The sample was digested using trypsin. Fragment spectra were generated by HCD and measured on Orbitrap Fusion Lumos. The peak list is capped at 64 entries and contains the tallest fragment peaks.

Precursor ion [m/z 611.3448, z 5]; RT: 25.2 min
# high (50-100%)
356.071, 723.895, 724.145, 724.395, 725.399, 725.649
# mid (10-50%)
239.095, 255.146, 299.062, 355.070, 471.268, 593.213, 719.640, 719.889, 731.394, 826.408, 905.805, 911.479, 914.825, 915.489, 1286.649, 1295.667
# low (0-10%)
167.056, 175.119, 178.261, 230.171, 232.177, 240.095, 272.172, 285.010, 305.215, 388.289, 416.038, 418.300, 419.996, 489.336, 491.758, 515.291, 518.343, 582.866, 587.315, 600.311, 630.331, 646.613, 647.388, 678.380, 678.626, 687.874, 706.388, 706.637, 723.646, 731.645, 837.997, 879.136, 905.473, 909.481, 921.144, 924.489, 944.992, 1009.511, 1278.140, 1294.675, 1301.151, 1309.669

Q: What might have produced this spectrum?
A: [TMTpro]-LANK[TMTpro]EESEK[TMTpro]ERPEEQAPR
Estimated confidence: 0.99

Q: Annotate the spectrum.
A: 175.119 y1, 255.146 y2-NH3, 272.172 y2, 305.215 intact tag, 418.300 b1, 471.268 y4, 489.336 b2, 491.758 y8++, 515.291 y10+++, 518.343 b4++, 582.866 b5++, 587.315 y12+++, 600.311 y5, 630.331 y13+++, 647.388 b6++, 826.408 y7, 879.136 y17+++, 944.992 y13++, 1009.511 y14++

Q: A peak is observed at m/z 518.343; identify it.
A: It is b4++ at m/z 518.343: the first 4 residues (LANK), charge 2+.

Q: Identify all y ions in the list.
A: y1, y2, y4, y5, y7, y8, y10, y12, y13, y14 and y17.

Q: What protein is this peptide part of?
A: Ryanodine receptor 2 (Ryr2, E9Q401), residues 4214 to 4231.

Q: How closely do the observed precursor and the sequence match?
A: Theory gives m/z 611.3427; the error is then +3.5 ppm.